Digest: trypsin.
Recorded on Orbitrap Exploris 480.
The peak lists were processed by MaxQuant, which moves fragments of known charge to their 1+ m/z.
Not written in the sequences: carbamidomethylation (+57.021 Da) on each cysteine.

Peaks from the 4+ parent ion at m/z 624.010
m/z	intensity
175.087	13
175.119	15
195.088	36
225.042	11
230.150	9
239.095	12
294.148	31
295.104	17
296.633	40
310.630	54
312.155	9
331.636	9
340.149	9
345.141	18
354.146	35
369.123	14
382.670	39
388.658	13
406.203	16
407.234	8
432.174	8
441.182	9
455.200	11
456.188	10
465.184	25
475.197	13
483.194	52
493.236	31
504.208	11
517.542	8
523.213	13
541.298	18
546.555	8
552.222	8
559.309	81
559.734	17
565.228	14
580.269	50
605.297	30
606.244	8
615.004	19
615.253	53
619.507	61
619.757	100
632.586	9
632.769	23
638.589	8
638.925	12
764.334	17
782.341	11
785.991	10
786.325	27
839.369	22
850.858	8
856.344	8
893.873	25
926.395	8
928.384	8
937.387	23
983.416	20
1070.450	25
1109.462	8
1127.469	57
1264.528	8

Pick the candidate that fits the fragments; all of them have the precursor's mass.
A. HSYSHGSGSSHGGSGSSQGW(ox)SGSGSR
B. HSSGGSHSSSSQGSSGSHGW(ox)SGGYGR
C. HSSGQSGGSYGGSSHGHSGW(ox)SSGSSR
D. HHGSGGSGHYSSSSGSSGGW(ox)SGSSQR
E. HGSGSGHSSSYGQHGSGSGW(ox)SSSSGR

E, namely HGSGSGHSSSYGQHGSGSGW(ox)SSSSGR. Matched b and y fragment ions: 5 for A, 4 for B, 12 for C, 6 for D and 28 for E.

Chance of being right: 90%
Peak identities: 175.119 -> y1 | 406.203 -> y4 | 493.236 -> y5 | 580.269 -> y6 | 782.341 -> y7 | 839.369 -> y8 | 926.395 -> y9 | 983.416 -> y10 | 1070.450 -> y11 | 1127.469 -> y12 | 1264.528 -> y13 | 632.769 -> y13++ | 893.873 -> y18++ | 937.387 -> y19++ | 785.991 -> y25+++ | 195.088 -> b2 | 483.194 -> b6 | 310.630 -> b7++ | 354.146 -> b8++ | 441.182 -> b10++ | 615.253 -> b13++ | 456.188 -> b14+++ | 475.197 -> b15+++ | 504.208 -> b16+++ | 523.213 -> b17+++ | 552.222 -> b18+++ | 856.344 -> b19++ | 638.589 -> b20+++ | 764.334 -> y7-H2O | 382.670 -> y7-H2O++ | 1109.462 -> y12-H2O | 928.384 -> y19-H2O++ | 465.184 -> b6-H2O | 345.141 -> b8-H2O++ | 388.658 -> b9-H2O++ | 432.174 -> b10-H2O++ | 606.244 -> b13-H2O++ | 455.200 -> a6 | 619.507 -> precursor-H2O++++ | 619.757 -> precursor-NH3++++ | 638.925 -> b20+++ isotope | 786.325 -> y25+++ isotope